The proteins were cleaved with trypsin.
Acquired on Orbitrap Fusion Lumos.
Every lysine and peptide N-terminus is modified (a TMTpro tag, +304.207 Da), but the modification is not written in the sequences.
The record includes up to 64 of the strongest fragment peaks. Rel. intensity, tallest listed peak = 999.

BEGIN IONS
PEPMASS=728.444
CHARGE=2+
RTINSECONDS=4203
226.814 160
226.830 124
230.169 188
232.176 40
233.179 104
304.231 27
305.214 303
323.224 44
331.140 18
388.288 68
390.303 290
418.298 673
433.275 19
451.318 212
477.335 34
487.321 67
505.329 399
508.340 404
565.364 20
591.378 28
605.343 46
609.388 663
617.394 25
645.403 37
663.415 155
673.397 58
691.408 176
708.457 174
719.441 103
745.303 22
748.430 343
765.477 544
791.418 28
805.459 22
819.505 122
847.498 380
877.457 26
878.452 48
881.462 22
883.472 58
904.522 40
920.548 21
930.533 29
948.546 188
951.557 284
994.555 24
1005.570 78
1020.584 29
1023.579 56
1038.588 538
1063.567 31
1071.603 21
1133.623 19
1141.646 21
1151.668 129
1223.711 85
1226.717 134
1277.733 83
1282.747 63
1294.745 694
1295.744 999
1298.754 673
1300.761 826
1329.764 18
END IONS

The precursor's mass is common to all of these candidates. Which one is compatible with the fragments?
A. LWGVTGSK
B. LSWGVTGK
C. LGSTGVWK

B fits best. The b and y ion matches total 4 for A, 14 for B and 5 for C.

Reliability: 0.99
Assigned peaks: [(305.21, "tag ion"), (331.14, "int(SWG)"), (390.30, "a1"), (418.30, "b1"), (451.32, "y1"), (477.34, "a2"), (487.32, "b2-H2O"), (505.33, "b2"), (508.34, "y2"), (591.38, "y3-H2O"), (609.39, "y3"), (663.42, "a3"), (673.40, "b3-H2O"), (691.41, "b3"), (708.46, "y4"), (719.44, "parent-H2O++"), (748.43, "b4"), (765.48, "y5"), (819.51, "a5"), (847.50, "b5"), (920.55, "a6"), (930.53, "b6-H2O"), (948.55, "b6"), (951.56, "y6"), (1005.57, "b7"), (1020.58, "y7-H2O"), (1038.59, "y7")]